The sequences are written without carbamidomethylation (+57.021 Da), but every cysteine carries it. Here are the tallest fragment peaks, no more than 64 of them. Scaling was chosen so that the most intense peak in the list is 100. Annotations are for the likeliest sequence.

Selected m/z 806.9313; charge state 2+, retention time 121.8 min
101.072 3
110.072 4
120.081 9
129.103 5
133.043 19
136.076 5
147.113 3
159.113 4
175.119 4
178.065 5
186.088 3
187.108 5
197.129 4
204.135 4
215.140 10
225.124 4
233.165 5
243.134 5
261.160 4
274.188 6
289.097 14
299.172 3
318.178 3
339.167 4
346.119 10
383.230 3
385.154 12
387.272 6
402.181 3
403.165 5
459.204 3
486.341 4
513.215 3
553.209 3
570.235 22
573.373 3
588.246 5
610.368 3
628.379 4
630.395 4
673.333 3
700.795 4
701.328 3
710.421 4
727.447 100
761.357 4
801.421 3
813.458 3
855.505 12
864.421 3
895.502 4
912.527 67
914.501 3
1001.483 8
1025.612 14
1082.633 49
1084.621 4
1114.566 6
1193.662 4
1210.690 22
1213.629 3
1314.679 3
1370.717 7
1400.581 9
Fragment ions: y2 +RV at 274.188, y3 +L at 387.272, y4 +V at 486.341, y5 +S at 573.373, y6 +G at 630.395, y7 +P at 727.447, y8 +Q at 855.505, y9 +G at 912.527, y10 +L at 1025.612, y11 +G at 1082.633, y12 +Q at 1210.690, y13 +C at 1370.717, b2 +EL at 243.134, b3 +C at 403.165, b5 +QG at 588.246, b6 +L at 701.328, y7-NH3 at 710.421, y9-NH3 at 895.502, y12-NH3 at 1193.662, b2-H2O at 225.124, b3-H2O at 385.154, b4-H2O at 513.215, b5-H2O at 570.235, a2 at 215.140, a6 at 673.333, int SV-CO at 159.113, int QG at 186.088, int SV at 187.108, int CQ at 289.097, int QGL at 299.172, int CQG at 346.119, int LCQ at 402.181, int LCQG at 459.204, int PGSVLR at 610.368, immonium Q at 101.072, immonium C(cam) at 133.043
Leading candidate: ELCQGLGQPGSVLRV (confidence 0.99)
Modifications: only the fixed ones | Formula: C68H117N21O22S | Mass error: +4.8 ppm | Explained intensity: 78% | Backbone bonds with an ion: 12 of 14 | Taxon: Homo sapiens | Precursor neutral mass: 1611.848 Da | Order taken from the database: E1-L2, R14-V15

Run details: The sample material stems from Homo sapiens. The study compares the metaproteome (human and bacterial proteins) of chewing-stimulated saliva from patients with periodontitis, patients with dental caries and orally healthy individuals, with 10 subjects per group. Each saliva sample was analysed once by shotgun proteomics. Experimental condition: material: stimulated saliva; extract: LysC and trypsin digest; method: nano-LC C18 reversed phase, Q Exactive HF, top12 DDA HCD. Dissociation method: HCD.